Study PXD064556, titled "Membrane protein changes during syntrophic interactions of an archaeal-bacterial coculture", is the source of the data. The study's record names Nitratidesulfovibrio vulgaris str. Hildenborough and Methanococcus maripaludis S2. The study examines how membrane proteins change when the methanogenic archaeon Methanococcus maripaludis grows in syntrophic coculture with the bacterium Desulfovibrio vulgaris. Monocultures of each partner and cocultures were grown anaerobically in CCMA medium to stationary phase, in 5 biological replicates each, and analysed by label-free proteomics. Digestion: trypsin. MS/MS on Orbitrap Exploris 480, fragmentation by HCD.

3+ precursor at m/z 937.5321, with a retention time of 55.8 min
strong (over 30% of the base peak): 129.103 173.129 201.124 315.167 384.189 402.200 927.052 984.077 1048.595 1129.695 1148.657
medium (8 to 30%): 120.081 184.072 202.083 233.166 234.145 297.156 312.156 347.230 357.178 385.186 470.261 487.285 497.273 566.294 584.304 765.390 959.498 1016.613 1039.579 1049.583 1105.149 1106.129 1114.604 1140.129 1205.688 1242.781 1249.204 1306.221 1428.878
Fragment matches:
129.103  y1-H2O
173.129  a2
184.072  int NS-H2O
201.124  b2
202.083  int NS
234.145  y2
297.156  b3-H2O
312.156  int PVD
315.167  b3
347.230  y3
357.178  int IEN
384.189  b4-H2O
402.200  b4
497.273  b5-H2O
584.304  b6-H2O
927.052  y16^2+
984.077  y17^2+
1016.613  y9
1048.595  y18^2+
1129.695  y10
1148.657  y20^2+
1242.781  y11
Suggested sequence: SLNSISIENPVDLWILSKLNNLISK
Confidence: secure, 99%
Alternatives: none close
Elemental formula: C127H212N32O39; Monoisotopic mass: 2809.5589 Da; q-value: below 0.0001; Precursor neutral mass: 2809.574 Da; Order taken from the database: S1-L2, S6-I7, P10-W14, S17-L22, S24-K25